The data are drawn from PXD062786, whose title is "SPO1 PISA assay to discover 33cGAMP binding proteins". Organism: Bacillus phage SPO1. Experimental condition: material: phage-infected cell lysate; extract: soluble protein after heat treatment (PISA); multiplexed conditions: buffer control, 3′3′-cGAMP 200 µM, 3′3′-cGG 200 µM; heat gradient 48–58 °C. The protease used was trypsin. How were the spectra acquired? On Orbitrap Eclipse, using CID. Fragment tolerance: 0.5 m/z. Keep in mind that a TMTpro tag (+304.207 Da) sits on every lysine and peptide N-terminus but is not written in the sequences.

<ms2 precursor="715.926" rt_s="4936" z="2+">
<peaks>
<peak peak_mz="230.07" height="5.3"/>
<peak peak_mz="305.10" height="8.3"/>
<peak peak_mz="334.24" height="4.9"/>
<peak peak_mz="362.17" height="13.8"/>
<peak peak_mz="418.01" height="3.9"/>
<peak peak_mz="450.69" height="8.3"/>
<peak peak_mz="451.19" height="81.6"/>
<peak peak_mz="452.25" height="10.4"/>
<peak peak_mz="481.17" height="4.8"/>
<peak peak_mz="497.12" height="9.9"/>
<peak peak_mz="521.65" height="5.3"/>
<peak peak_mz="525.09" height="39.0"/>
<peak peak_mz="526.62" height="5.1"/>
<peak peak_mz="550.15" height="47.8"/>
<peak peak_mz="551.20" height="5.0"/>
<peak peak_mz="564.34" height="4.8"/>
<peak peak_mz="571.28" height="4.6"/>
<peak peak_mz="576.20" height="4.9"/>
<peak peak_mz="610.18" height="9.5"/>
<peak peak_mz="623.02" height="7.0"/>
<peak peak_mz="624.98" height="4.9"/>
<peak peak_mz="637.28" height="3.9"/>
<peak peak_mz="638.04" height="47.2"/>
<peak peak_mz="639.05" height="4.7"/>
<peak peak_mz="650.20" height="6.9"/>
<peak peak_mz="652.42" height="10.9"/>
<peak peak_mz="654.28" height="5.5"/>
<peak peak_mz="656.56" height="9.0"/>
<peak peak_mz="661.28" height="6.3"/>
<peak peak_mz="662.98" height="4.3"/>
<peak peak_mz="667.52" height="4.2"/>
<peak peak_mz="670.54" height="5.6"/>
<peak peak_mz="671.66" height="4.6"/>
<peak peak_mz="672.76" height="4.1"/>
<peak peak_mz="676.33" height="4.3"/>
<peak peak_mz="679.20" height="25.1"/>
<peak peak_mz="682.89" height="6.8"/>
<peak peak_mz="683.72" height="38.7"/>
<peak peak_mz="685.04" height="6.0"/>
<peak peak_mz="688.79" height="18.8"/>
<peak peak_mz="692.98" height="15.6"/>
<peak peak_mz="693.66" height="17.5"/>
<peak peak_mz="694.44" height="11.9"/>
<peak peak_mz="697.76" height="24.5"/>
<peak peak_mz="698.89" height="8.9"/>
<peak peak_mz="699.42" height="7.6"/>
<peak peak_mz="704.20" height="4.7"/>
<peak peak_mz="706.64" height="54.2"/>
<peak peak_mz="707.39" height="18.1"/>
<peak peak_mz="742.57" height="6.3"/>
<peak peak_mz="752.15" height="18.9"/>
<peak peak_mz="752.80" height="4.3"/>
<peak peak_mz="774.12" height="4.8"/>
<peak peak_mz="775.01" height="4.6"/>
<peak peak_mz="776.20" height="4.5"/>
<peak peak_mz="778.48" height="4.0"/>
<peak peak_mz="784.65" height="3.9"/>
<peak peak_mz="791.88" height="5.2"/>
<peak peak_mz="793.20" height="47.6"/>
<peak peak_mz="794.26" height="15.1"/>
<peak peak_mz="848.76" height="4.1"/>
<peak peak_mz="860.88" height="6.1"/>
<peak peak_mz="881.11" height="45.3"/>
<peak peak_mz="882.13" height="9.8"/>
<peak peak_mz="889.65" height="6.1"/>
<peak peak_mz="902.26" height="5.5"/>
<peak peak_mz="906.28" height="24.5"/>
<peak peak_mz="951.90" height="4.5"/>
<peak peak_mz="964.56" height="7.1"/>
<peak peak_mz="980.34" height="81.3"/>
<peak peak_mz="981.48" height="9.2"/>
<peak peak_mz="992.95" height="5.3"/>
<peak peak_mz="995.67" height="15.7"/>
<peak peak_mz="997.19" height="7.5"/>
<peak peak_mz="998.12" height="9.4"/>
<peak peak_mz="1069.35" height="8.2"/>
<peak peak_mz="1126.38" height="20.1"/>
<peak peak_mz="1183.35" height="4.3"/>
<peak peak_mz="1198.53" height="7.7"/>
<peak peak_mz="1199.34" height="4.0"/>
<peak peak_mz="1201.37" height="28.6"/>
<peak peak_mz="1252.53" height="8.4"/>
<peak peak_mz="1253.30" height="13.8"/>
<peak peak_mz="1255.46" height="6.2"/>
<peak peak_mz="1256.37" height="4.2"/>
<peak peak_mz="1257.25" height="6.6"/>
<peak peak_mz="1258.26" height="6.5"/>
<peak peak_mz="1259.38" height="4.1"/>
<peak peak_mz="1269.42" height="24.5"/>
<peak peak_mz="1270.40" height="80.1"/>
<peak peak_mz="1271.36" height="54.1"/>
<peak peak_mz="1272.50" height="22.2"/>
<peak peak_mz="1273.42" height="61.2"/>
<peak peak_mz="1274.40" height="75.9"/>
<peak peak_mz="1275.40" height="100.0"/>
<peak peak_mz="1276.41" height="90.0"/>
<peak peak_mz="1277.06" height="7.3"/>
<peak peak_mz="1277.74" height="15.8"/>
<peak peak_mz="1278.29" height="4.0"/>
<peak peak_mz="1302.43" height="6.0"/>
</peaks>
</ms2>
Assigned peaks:
  451.19 y1 +K
  550.15 y2 +V
  679.20 y3 +E
  793.20 y4 +N
  906.28 y5 +I
  1069.35 y6 +Y
  362.17 b1 +G
  525.09 b2 +Y
  638.04 b3 +I
  752.15 b4 +N
  881.11 b5 +E
  980.34 b6 +V
  661.28 y3-H2O
  497.12 a2
  610.18 a3
  706.64 prec-H2O 2+
  452.25 y1 iso1
  551.20 y2 iso1
  639.05 b3 iso1
  794.26 y4 iso1
  882.13 b5 iso1
  981.48 b6 iso1
Proposed sequence: GYINEVK
Match probability: 99%
PTMs: only the fixed ones
Molecular formula: C53[13C]14H109N11[15N]4O18
Bonds covered: 6 of 6
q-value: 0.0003
Neutral mass: 1429.837 Da
Stretches of unproven order: none